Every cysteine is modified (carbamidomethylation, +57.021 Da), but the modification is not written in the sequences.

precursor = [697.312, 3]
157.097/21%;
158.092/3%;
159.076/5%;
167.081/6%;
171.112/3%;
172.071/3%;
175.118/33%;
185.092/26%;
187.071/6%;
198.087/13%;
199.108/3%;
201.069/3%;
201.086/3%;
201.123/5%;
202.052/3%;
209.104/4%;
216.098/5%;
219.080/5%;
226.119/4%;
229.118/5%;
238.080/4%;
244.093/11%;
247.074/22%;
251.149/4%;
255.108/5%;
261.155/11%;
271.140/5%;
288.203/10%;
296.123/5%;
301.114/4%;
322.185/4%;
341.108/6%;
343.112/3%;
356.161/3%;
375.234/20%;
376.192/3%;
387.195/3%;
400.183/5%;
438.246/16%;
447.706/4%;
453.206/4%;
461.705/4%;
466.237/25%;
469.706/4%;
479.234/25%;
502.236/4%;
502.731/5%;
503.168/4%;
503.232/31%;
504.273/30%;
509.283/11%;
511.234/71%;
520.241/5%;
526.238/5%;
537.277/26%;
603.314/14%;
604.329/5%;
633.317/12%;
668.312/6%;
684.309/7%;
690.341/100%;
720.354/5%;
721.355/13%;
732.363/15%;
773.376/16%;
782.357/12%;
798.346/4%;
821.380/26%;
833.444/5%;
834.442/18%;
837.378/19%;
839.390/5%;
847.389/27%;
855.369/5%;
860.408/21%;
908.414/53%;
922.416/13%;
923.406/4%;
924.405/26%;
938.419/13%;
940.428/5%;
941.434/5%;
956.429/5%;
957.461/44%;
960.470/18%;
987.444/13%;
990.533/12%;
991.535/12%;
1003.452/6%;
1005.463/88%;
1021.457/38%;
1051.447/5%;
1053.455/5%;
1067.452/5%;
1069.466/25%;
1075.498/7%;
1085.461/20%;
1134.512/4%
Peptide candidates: {"GSALHAMNGTEPSM[+15.9949]GEESIR": "80%", "GSALHAM[+15.9949]NGTEPSMGEESIR": "20%"}
Too few site-determining ions to place the modification firmly.
Neutral mass: 2088.914 Da
Marked peaks (best match): y6 (690.341), y9++ (511.234), y9-CH4SO (957.461), y9 (1021.457), y1 (175.118), y4 (504.273), b9-H2O (821.380), y8 (924.405), b6 (537.277), internal PS (185.092), b5 (466.237), y9-CH4SO++ (479.234), b11 (1069.466), y8-CH4SO (860.408), internal PS-CO (157.097), y3 (375.234), y7 (837.378), a5 (438.246), y7-CH4SO (773.376), b3-H2O (198.087), b10-H2O (922.416), b8 (782.357), y5 (633.317), a6 (509.283), y2 (288.203), internal GE (187.071), y9-H2O (1003.452), internal PS-H2O (167.081), b7 (668.312), b9 (839.390), b11-H2O (1051.447), internal SA (159.076), b10 isotope (941.434), internal SI (201.123), b11-H2O++ (526.238), b10 (940.428), b3 (216.098), b10-NH3 (923.406), y9-H2O++ (502.236), internal HA (209.104), internal LH (251.149), b10-H2O++ (461.705), internal ALH (322.185), y1-NH3 (158.092), internal NG (172.071)

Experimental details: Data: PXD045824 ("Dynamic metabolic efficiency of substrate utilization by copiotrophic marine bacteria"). Species listed for the study: Alteromonas macleodii and Ruegeria pomeroyi DSS-3. Conditions of this sample: strain: DSS-3; material: cells; medium: acetate. The peptides come from proteins digested with trypsin. Note that the instrument was Orbitrap Fusion.